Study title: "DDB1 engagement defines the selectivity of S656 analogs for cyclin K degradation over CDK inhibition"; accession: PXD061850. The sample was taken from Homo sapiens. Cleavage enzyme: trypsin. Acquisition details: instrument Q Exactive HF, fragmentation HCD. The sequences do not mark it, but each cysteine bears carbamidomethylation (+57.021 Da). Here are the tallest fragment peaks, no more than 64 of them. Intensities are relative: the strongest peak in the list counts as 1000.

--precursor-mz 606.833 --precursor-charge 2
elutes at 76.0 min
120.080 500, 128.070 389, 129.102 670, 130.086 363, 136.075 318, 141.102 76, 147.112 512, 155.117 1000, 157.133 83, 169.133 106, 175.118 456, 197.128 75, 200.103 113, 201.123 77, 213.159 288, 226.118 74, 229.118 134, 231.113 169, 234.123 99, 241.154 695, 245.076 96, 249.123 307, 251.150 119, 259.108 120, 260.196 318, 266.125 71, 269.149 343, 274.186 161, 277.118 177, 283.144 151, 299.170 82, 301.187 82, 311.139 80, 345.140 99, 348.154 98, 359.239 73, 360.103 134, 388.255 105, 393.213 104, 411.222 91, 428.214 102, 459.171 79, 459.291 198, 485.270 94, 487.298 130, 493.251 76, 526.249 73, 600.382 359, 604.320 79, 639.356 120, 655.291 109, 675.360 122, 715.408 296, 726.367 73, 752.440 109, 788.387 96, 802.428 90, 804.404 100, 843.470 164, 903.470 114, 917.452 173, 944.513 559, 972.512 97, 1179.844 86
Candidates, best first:
#1 [Delta:H(2)C(2)]-IETQDIQALR | 85%
PTMs: an acetaldehyde adduct on the N-terminus | Bond coverage: 7 of 9 | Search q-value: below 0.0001 | Species: Homo sapiens | Observed mass: 1211.651 Da | Residues whose order the peaks leave open: I1-E2, A8-L9
Ion assignments:
- 175.118: y1
- 241.154: a2
- 269.149: b2
- 345.140: TQD internal
- 359.239: y3
- 428.214: DIQA internal
- 487.298: y4
- 600.382: y5
- 715.408: y6
- 726.367: b6
- 843.470: y7
- 944.513: y8